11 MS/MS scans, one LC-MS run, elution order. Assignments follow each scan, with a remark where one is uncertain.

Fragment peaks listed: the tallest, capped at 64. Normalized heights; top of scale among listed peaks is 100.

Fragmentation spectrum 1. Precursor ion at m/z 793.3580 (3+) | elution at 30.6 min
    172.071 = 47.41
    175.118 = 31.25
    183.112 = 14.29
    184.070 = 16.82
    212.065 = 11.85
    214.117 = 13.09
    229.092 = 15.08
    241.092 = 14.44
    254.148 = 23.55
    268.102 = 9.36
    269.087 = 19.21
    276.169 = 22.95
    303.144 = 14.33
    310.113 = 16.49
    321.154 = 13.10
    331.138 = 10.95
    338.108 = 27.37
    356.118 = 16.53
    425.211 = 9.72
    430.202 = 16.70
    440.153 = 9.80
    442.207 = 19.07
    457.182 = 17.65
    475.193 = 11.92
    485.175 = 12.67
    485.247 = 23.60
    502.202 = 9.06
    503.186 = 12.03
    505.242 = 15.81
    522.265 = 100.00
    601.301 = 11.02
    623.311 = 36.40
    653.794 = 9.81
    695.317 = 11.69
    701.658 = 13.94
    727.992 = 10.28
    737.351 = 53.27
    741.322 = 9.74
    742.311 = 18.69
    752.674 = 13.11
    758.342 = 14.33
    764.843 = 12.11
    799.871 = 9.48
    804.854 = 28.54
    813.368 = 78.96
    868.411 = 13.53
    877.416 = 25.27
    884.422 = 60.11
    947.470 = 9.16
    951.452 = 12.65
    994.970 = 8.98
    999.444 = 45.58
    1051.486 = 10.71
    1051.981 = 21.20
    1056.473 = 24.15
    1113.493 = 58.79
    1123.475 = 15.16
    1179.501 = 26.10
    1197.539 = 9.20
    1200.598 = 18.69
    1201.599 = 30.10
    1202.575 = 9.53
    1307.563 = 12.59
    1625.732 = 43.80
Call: GNGGSFKPGFQM(cam)GGDFNTPSYR
Confidence: 0.30
Alternative assignments: GNGGSFK(cam)PGFQMGGDFNTPSYR [0.20]; something unlisted [0.50]
Matched peaks, taking the likeliest candidate: b2 = 172.07, y1 = 175.12, b3-NH3 = 212.07, b3 = 229.09, b4-H2O = 268.10, b4-NH3 = 269.09, FK internal = 276.17, y2-NH3 = 321.15, b5-NH3 = 356.12, y3 = 425.21, b6-H2O = 502.20, b6-NH3 = 503.19, y4-NH3 = 505.24, y4 = 522.27, y5 = 623.31, y6 = 737.35, y7 = 884.42, y8 = 999.44, y9 = 1056.47, y10 = 1113.49

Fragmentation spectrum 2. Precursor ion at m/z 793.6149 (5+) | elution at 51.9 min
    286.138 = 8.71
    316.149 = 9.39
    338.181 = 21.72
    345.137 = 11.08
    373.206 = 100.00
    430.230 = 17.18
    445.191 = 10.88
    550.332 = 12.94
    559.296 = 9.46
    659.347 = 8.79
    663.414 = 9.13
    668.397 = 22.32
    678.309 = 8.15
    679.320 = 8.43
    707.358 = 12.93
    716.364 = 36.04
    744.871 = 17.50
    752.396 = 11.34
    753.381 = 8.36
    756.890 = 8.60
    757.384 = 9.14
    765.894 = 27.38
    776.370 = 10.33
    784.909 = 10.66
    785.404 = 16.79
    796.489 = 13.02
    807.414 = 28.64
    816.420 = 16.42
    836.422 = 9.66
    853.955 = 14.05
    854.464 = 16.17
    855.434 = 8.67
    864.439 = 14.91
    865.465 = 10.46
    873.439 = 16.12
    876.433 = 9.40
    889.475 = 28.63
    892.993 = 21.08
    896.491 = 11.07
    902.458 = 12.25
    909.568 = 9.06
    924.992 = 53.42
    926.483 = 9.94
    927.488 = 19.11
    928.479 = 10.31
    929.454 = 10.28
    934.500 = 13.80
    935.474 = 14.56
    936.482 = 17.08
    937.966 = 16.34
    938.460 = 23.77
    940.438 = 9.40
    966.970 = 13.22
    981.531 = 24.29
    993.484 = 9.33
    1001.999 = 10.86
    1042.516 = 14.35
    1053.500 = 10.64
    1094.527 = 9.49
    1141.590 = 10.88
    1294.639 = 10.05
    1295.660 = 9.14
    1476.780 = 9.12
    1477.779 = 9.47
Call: VHTIVISTQHAEDVTNEQIAADLM(ox)EH(cam)VIKPVVPEK
Confidence: 0.35
Alternative assignments: VHTIVISTQHAEDVTNEQIAAD(cam)LM(ox)EHVIKPVVPEK [0.15]; VHTIVISTQHAEDVTNEQIAADLM(ox)E(cam)HVIKPVVPEK [0.15]; something unlisted [0.35]
Matched peaks, taking the likeliest candidate: DVT internal = 316.15, b3 = 338.18, TNE internal = 345.14, y3 = 373.21, ISTQ internal = 430.23, EDVT internal = 445.19, b5 = 550.33, b6 = 663.41, y6 = 668.40, b13-H2O^2+ = 707.36, b13^2+ = 716.36, b21^3+ = 753.38, b14-H2O^2+ = 756.89, b14-NH3^2+ = 757.38, b14^2+ = 765.89, y7 = 796.49, b15-H2O^2+ = 807.41, b15^2+ = 816.42, y14^2+ = 853.96, y14^2+ M+1 = 854.46, b16-H2O^2+ = 864.44, b16^2+ = 873.44, y15^2+ = 889.48, y16-CH4SO^2+ = 892.99, y8 = 909.57, y16^2+ = 924.99, b17-NH3^2+ = 929.45, b17^2+ = 937.97, b17^2+ M+1 = 938.46, y17^2+ = 981.53, b18-NH3^2+ = 993.48, b18^2+ = 1002.00

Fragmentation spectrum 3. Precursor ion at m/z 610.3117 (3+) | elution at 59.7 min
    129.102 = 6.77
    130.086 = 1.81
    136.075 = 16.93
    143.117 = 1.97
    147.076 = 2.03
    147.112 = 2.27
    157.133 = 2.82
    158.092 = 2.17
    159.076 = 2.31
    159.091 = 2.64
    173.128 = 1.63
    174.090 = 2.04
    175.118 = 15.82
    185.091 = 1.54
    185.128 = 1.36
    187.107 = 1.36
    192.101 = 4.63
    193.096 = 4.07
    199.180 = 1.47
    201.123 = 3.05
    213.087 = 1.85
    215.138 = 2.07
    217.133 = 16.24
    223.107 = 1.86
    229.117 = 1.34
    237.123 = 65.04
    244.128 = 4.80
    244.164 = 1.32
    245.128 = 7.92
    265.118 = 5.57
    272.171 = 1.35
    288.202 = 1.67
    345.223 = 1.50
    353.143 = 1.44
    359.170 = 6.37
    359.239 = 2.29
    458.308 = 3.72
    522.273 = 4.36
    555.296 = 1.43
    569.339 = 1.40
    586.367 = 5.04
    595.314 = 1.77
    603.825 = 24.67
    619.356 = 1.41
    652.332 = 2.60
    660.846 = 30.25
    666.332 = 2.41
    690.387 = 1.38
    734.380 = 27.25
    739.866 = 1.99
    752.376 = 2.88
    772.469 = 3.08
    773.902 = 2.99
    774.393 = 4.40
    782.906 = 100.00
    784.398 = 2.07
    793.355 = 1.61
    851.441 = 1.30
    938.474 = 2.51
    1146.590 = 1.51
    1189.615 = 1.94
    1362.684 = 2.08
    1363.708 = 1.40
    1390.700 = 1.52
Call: TYPFNPSVESVQVALR plus a sodium ion in place of a proton (+21.982 Da), site not determined
Confidence: 0.90
Matched peaks: Imm-Y = 136.08, AL-CO internal = 157.13, y1-NH3 = 158.09, y1 = 175.12, PS internal = 185.09, AL internal = 185.13, SV internal = 187.11, PF-CO internal = 217.13, a2 = 237.12, PF internal = 245.13, b2 = 265.12, y2 = 288.20, PFN internal = 359.17, y3 = 359.24, y4 = 458.31, y14^3+ = 522.27, y10^2+ = 555.30, y5-NH3 = 569.34, y5 = 586.37, y11-NH3^2+ = 595.31, y11^2+ = 603.83, y12-NH3^2+ = 652.33, y12^2+ = 660.85, y13^2+ = 734.38, y7 = 772.47, y14-H2O^2+ = 773.90, y14-NH3^2+ = 774.39, y14^2+ = 782.91, y11-NH3 = 1189.62

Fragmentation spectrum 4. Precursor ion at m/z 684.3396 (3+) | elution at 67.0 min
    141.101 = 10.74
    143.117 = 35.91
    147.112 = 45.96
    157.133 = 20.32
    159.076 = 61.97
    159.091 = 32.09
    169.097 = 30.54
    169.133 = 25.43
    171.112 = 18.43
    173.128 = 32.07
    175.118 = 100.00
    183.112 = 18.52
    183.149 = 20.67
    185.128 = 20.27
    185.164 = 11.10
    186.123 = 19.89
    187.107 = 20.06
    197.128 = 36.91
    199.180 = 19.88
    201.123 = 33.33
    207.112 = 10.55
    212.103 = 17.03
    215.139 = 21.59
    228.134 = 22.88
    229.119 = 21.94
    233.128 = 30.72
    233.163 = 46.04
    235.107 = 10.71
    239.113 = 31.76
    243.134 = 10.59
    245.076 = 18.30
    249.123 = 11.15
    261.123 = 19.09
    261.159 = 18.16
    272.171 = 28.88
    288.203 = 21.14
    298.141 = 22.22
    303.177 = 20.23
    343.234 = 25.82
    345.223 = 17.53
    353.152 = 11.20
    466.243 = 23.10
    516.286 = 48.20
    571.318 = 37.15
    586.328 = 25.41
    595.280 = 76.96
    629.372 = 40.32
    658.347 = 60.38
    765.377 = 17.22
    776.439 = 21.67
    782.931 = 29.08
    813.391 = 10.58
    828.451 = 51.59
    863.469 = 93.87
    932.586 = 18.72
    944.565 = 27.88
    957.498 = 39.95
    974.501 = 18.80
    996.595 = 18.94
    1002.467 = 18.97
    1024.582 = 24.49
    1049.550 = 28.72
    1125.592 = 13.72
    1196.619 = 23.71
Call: FIVEEFC(cam)PAEGISPEGLR at M+1
Confidence: 0.99
Matched peaks: y1 = 175.12, a2 = 233.16, b2 = 261.16, y2 = 288.20, y3 = 345.22, y5 = 571.32, y6 = 658.35, b6 = 765.38, y8 = 828.45, y9 = 957.50, y11 = 1125.59

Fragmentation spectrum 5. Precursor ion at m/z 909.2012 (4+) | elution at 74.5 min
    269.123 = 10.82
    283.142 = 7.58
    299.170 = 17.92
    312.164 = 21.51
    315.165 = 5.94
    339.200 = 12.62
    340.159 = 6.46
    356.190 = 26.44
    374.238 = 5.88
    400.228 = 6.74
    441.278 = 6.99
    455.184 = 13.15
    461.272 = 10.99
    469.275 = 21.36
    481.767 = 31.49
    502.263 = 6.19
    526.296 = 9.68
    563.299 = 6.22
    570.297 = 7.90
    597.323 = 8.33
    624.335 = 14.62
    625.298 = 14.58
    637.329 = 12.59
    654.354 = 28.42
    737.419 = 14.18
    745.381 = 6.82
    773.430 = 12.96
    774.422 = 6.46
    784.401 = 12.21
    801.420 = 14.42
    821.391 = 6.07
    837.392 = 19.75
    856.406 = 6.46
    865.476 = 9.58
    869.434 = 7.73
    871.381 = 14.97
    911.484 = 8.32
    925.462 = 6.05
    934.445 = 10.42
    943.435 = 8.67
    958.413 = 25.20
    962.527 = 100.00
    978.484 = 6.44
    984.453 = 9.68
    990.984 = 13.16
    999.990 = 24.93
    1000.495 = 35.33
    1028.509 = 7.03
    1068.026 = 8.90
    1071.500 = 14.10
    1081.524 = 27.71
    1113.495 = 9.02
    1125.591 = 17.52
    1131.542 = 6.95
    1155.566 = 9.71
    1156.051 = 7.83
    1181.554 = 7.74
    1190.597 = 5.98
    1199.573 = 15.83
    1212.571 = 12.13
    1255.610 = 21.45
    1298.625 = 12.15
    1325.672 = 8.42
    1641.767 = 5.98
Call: AKDFYPDPVEALHVDTSLYFAQ(deam)YPQLYSGVAK
Confidence: 0.95
Matched peaks: b3 = 315.17, PQL internal = 339.20, y4 = 374.24, y5 = 461.27, y9^2+ = 481.77, YPQL internal = 502.26, y10^2+ = 563.30, y6 = 624.34, b5 = 625.30, y7 = 737.42, y8 = 865.48, y9 = 962.53, b18-H2O^2+ = 990.98, b18^2+ = 999.99, b18^2+ M+1 = 1000.50, b19^2+ = 1081.52, y10 = 1125.59, y12 = 1325.67

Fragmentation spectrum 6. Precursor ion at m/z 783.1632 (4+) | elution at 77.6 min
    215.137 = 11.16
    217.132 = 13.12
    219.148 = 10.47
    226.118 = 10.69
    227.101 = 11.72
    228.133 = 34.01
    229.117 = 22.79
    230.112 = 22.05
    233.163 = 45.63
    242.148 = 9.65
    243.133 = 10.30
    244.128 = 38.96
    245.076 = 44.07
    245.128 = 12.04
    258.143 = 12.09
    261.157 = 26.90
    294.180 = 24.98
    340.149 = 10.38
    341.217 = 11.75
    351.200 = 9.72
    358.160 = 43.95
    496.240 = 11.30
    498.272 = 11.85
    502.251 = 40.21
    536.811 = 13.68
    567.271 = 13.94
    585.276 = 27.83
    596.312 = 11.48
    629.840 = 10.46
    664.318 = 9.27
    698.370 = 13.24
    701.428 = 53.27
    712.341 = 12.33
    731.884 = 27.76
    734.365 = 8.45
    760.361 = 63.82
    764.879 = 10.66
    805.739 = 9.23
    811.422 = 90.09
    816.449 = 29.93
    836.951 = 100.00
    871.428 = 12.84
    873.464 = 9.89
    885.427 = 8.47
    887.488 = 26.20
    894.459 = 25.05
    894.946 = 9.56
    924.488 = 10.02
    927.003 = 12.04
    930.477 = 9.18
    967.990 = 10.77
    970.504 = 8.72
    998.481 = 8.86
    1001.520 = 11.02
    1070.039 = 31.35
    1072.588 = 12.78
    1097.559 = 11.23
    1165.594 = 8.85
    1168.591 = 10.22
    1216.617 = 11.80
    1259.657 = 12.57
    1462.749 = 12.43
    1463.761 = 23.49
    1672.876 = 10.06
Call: EDLVGAIPPVGFFDPLGFADK(cam)ADSPTLKR
Confidence: 0.30
Alternative assignments: EDLVGAIPPVGFFDPLGFAD(cam)KADSPTLKR [0.05]; something unlisted [0.65]
Matched peaks, taking the likeliest candidate: TL internal = 215.14, VGA internal = 228.13, DL internal = 229.12, GAI internal = 242.15, b2 = 245.08, PPV internal = 294.18, b3-H2O = 340.15, LVGA internal = 341.22, PPVG internal = 351.20, b3 = 358.16, b5-H2O = 496.24, PPVGF internal = 498.27, y9^2+ = 536.81, b6-H2O = 567.27, y11^2+ = 629.84, b7 = 698.37, y6 = 701.43, y13^2+ = 731.88, y22^3+ = 811.42, y7 = 816.45, y15^2+ = 836.95, y8 = 887.49, y16^2+ = 894.46, y17^2+ = 967.99, y19^2+ = 1070.04, y22^2+ = 1216.62, y13 = 1462.75, y15 = 1672.88

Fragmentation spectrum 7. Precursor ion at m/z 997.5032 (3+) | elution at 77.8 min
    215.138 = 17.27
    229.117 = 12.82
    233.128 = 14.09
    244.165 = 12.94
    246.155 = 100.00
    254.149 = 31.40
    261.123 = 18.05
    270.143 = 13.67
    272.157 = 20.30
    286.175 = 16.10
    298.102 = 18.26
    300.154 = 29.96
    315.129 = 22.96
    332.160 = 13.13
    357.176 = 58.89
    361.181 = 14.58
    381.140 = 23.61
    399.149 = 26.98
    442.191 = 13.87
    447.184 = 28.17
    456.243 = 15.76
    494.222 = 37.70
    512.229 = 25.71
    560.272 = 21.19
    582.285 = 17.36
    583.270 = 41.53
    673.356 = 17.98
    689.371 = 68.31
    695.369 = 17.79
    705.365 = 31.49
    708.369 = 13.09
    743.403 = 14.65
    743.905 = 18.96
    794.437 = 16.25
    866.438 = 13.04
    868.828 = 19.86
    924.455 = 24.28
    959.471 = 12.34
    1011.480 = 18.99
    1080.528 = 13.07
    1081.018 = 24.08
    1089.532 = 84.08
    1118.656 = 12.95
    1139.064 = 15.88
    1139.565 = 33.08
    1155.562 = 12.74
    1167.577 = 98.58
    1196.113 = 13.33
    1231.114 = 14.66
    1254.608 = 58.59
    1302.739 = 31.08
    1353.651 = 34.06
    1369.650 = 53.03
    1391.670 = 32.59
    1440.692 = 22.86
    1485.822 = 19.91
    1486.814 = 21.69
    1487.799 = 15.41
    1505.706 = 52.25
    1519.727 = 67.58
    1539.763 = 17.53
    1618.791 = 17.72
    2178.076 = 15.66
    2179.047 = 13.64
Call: QGETLALVPYADLINHSPFSQAYIDAR at M+1
Confidence: 0.90
Matched peaks: TL internal = 215.14, DL internal = 229.12, PY-CO internal = 233.13, y2 = 246.16, PY internal = 261.12, TLA internal = 286.18, b3-NH3 = 298.10, ADL internal = 300.15, b3 = 315.13, PYA internal = 332.16, y3 = 361.18, b4-NH3 = 399.15, PYAD internal = 447.18, DLIN internal = 456.24, b5-NH3 = 512.23, PYADL internal = 560.27, b6-H2O = 582.29, b6-NH3 = 583.27, PYADLI internal = 673.36, b7-H2O = 695.37, y6 = 708.37, b8-H2O = 794.44, y15^2+ = 866.44, y17^2+ = 959.47, y19-H2O^2+ = 1080.53, y19-NH3^2+ = 1081.02, y19^2+ = 1089.53, y20^2+ = 1139.06, y20^2+ M+1 = 1139.57, y10 = 1167.58, y22^2+ = 1231.11, y11 = 1254.61, y12 = 1391.67, y13 = 1505.71, y14 = 1618.79, y19 = 2178.08

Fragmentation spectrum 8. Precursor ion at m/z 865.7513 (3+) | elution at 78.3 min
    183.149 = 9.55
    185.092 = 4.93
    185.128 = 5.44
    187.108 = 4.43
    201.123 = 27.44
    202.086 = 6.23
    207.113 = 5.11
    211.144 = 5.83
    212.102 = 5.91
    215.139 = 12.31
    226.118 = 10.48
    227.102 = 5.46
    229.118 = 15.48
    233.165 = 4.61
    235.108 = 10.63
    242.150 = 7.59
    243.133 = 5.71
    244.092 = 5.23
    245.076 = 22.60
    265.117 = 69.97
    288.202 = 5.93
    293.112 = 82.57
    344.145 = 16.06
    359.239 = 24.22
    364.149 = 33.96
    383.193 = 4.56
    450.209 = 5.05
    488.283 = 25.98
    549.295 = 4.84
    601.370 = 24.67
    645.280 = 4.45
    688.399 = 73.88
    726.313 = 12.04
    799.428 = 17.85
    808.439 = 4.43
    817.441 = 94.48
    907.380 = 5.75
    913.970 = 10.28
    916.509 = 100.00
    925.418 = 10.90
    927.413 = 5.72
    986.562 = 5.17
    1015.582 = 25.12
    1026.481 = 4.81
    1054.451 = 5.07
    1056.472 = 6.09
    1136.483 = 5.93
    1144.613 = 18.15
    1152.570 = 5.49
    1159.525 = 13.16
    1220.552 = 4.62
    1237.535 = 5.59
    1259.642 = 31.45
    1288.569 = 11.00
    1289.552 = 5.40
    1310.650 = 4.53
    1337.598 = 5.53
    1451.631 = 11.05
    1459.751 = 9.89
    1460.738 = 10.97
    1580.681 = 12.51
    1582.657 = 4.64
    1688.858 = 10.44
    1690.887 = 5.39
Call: unknown

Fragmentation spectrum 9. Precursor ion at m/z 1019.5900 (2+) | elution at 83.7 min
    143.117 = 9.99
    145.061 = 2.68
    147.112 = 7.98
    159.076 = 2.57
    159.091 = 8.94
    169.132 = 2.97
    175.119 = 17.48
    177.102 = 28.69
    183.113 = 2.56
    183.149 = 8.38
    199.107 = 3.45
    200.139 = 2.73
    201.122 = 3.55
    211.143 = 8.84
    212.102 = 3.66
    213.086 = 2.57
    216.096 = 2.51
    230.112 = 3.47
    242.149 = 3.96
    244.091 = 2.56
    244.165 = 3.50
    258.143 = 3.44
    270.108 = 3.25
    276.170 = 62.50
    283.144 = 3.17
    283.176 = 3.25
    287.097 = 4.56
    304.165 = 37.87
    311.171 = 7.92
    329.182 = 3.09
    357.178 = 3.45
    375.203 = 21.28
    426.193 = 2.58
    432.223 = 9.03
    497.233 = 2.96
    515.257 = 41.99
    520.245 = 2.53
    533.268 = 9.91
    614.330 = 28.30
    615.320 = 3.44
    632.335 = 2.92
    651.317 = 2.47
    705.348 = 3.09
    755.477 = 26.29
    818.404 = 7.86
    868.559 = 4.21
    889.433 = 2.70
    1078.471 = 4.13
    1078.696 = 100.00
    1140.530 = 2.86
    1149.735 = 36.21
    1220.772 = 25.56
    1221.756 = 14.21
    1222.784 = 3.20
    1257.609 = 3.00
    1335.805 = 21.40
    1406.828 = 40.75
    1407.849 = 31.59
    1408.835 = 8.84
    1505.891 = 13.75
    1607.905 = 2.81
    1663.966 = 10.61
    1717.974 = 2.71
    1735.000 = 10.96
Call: (cam)-FVAGTVADAAPILPISAVLR
Confidence: 0.75
Alternative assignments: something unlisted [0.25]
Matched peaks: GT internal = 159.08, y1 = 175.12, a1 = 177.10, TV-H2O internal = 183.11, PI-CO internal = 183.15, TV internal = 201.12, PI internal = 211.14, AGT-H2O internal = 212.10, AGT internal = 230.11, GTV internal = 258.14, a2 = 276.17, b2 = 304.17, VAGT internal = 329.18, VADA internal = 357.18, b3 = 375.20, b4 = 432.22, b5-H2O = 515.26, b5 = 533.27, b6-H2O = 614.33, b6 = 632.34, y7 = 755.48, b8 = 818.40, y8 = 868.56, b9 = 889.43, y10 = 1078.70, y11 = 1149.74, y12 = 1220.77, y13 = 1335.81, y14 = 1406.83, y15 = 1505.89, y17 = 1663.97, y18-NH3 = 1717.97, y18 = 1735.00

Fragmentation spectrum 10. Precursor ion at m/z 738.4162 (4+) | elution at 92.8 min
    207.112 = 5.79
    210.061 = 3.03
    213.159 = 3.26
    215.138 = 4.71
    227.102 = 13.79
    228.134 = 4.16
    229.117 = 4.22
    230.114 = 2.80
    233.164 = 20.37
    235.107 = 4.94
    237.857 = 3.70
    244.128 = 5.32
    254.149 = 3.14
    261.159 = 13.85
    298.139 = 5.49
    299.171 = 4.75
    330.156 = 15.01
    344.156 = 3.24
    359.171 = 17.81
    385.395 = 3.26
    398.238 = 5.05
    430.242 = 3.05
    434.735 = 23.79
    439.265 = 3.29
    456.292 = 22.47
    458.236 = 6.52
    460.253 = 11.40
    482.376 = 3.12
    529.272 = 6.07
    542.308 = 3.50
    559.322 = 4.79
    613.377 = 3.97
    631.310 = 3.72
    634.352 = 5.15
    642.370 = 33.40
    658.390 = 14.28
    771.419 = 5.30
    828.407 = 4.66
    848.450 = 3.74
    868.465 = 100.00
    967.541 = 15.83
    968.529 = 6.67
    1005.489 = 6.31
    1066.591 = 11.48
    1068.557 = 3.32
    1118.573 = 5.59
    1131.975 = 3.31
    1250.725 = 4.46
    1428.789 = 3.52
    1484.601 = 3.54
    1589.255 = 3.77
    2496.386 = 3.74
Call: FIAQVVLTGANQPFNVALVVPEWPAIR at M+1
Confidence: 0.90
Matched peaks: VL internal = 213.16, LT internal = 215.14, PE internal = 227.10, QV internal = 228.13, TGA internal = 230.11, a2 = 233.16, b2 = 261.16, AQV internal = 299.17, TGAN internal = 344.16, PFN internal = 359.17, AQVV internal = 398.24, y7^2+ = 434.74, y4-NH3 = 439.27, y4 = 456.29, PFNV internal = 458.24, b4 = 460.25, PFNVA internal = 529.27, b5 = 559.32, y5 = 642.37, b6 = 658.39, y6 = 771.42, y7 = 868.47, y8 = 967.54, y9 = 1066.59, y11 = 1250.73

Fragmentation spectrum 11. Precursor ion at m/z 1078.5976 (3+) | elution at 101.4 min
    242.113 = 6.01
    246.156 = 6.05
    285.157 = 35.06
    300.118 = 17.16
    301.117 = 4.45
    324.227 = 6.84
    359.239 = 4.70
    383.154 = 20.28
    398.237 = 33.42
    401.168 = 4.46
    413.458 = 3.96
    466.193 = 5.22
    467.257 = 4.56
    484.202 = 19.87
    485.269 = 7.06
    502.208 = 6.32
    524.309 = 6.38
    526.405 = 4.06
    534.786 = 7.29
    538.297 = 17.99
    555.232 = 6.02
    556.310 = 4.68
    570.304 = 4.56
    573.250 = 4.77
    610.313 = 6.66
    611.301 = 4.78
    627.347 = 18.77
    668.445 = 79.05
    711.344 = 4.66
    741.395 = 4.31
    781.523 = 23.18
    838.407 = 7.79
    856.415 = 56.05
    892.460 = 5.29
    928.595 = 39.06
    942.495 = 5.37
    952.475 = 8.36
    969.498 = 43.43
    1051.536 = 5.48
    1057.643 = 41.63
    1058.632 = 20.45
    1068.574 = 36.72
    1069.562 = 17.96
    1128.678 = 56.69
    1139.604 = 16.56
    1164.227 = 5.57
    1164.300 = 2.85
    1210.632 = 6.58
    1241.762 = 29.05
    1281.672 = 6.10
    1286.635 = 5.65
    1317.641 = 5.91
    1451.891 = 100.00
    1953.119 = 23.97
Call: (cam)-VGAISAANDLVAAAPSDTTPILAEFLPVIIAR
Confidence: 0.75
Alternative assignments: something unlisted [0.25]
Matched peaks: y2 = 246.16, b3 = 285.16, PSD internal = 300.12, PIL internal = 324.23, y3 = 359.24, b4 = 398.24, PSDT internal = 401.17, b5-H2O = 467.26, b5 = 485.27, PILAE internal = 524.31, b6-H2O = 538.30, b6 = 556.31, b7 = 627.35, y6 = 668.45, b8 = 741.40, y7 = 781.52, b9-H2O = 838.41, b9 = 856.42, y8 = 928.60, b10-NH3 = 952.48, b10 = 969.50, b11-NH3 = 1051.54, y9 = 1057.64, b11 = 1068.57, y10 = 1128.68, b12 = 1139.60, b13 = 1210.63, y11 = 1241.76, b14 = 1281.67, y13 = 1451.89, y18 = 1953.12

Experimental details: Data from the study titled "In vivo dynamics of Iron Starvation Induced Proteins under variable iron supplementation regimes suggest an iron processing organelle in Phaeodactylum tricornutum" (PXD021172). The sample analysed here came from Phaeodactylum tricornutum. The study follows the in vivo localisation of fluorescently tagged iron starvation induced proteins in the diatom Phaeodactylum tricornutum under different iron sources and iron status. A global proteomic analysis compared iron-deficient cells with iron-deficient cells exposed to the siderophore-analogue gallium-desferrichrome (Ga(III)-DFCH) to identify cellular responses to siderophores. The sample: material: cells. The proteins were cleaved with trypsin. Which instrument? Q Exactive Plus.